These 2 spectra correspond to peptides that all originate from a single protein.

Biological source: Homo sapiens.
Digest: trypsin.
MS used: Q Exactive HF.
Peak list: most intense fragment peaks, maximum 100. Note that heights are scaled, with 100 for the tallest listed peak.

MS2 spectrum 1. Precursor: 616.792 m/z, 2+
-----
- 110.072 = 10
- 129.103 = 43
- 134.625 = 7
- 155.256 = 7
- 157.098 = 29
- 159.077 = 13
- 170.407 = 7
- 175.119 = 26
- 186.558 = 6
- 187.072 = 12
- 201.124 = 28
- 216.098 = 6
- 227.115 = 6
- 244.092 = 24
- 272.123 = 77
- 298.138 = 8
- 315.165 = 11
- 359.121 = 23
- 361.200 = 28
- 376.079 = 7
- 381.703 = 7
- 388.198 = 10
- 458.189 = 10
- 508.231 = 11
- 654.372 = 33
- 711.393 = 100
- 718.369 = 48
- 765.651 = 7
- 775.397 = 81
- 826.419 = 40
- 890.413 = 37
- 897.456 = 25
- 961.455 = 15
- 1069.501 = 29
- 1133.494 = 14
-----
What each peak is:
711.393  y6-64
775.397  y6
272.123  b3
718.369  y5
129.103  a2
826.419  y7-64
890.413  y7
654.372  y5-64
157.098  b2
1069.501  y10-64
361.200  y2
175.119  y1
897.456  y8-64
244.092  internal GDA
359.121  internal GDAD
961.455  y8
1133.494  y10
159.077  internal DA-28
187.072  internal DA
508.231  y3
458.189  b5
388.198  y6^2
Plausible peptides: {"VGDADGPLM[Oxidation]WR": 0.99}

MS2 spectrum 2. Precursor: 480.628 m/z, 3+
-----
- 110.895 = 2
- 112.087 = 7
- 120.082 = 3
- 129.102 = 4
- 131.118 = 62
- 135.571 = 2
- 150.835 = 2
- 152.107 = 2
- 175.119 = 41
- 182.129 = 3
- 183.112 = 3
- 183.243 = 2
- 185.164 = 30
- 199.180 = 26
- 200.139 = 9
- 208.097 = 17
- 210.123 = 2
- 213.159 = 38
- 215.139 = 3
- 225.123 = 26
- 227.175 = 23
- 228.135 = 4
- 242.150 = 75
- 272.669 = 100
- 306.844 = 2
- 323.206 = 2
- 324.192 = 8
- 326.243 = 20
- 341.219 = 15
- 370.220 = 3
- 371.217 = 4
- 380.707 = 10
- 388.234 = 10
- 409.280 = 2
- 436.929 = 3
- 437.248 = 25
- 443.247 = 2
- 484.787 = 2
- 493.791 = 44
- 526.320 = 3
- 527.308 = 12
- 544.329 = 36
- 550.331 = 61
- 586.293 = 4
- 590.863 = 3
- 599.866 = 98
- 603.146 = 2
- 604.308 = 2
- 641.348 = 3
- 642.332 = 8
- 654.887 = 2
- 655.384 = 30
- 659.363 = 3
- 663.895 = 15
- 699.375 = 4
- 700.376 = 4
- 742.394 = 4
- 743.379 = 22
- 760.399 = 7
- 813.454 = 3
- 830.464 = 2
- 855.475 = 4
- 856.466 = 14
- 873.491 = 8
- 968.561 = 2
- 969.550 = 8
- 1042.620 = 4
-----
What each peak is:
272.669  y5^2
599.866  y11^2
242.150  b2
550.331  y10^2
493.791  y9^2
175.119  y1
213.159  internal VL
544.329  y5
185.164  internal VL-28
655.384  y12-17^2
225.123  b2-17
199.180  internal LL-28
437.248  y8^2
227.175  internal LL
743.379  y7-17
326.243  internal VLL
663.895  y12^2
341.219  b3
856.466  y8-17
527.308  y5-17
380.707  y7^2
200.139  internal QV-28
642.332  y6-17
969.550  y9-17
873.491  y8
324.192  b3-17
760.399  y7
112.087  Imm-R-17
371.217  y3-17
855.475  y8-18
228.135  internal QV
742.394  y7-18
215.139  internal LT
641.348  y6-18
370.220  internal GVGR
590.863  y11-18^2
659.363  y6
654.887  y12-18^2
968.561  y9-18
484.787  y9-18^2
443.247  internal LLTD
323.206  b3-18
Plausible peptides: {"LQVLLLTDGVGRR": 0.99}

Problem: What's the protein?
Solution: Cubilin (CUBN, O60494).